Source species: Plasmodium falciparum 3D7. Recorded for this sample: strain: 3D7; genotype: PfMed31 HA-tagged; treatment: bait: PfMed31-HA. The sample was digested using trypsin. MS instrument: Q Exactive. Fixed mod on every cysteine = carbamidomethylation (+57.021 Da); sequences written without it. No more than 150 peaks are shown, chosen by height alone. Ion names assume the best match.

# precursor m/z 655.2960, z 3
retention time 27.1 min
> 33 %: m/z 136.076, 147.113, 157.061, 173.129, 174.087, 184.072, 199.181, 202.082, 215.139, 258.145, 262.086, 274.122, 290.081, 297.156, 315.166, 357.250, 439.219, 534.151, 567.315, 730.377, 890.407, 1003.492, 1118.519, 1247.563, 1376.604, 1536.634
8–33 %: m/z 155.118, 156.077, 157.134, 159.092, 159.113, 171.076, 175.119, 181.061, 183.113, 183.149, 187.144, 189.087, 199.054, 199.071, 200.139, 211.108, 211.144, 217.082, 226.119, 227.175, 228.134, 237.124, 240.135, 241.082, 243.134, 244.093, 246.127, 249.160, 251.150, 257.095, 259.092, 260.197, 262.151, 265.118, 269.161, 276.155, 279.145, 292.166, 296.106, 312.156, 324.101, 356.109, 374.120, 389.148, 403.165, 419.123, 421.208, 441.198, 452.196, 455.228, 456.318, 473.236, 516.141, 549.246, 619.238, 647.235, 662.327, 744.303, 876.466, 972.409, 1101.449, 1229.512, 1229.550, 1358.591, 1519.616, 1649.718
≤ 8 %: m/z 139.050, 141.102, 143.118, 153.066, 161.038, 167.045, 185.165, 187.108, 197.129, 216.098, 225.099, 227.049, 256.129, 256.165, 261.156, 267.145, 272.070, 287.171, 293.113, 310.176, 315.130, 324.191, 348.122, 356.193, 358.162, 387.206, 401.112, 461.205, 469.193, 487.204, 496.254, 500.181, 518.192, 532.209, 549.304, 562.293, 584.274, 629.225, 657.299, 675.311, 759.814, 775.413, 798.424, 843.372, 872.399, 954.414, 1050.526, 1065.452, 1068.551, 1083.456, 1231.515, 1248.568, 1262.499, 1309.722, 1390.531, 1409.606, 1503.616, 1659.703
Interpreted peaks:
ion	m/z
y1 +K	147.113
y2 +E	276.155
y3 +Y	439.219
y4 +K	567.315
y5 +Y	730.377
y6 +C	890.407
y7 +I	1003.492
y8 +D	1118.519
y9 +E	1247.563
y10 +E	1376.604
y11 +C	1536.634
y12 +L	1649.718
b2 +NS	202.082
b3 +I	315.166
y2-18	258.145
y3-18	421.208
y3-18^2+	211.108
y4-18	549.304
y6-18	872.399
y9-18	1229.550
y10-18	1358.591
y11-17	1519.616
y11-18^2+	759.814
b2-18	184.072
b3-18	297.156
a2	174.087
a3	287.171
int. IL-28	199.181
int. IL	227.175
int. EE-18	241.082
int. LC-28	246.127
int. EE	259.092
int. CE-28	262.086
int. YE-28	265.118
int. CE-18	272.070
int. LC	274.122
int. CE	290.081
int. YK	292.166
int. YE	293.113
int. CY-28	296.106
int. CY	324.101
int. EED-18	356.109
int. EDI	358.162
int. EED	374.120
int. ILC	387.206
int. DIC	389.148
int. CEE-18	401.112
int. LCE	403.165
int. CEE	419.123
int. CYK	452.196
int. YKY	455.228
int. EEDI	487.204
int. EDIC	518.192
int. LCEE	532.209
int. CEED	534.151
int. YKYE	584.274
imm. Y	136.076
y9 13C	1248.568
Peptide candidates:
1. NSILCEEDICYKYEK: secure
Mods: only the fixed ones | Chemical formula: C84H130N20O30S2 | Mass error: -2.1 ppm | Bonds covered: 13 of 14 | Organism: Plasmodium falciparum | Neutral mass: 1962.866 Da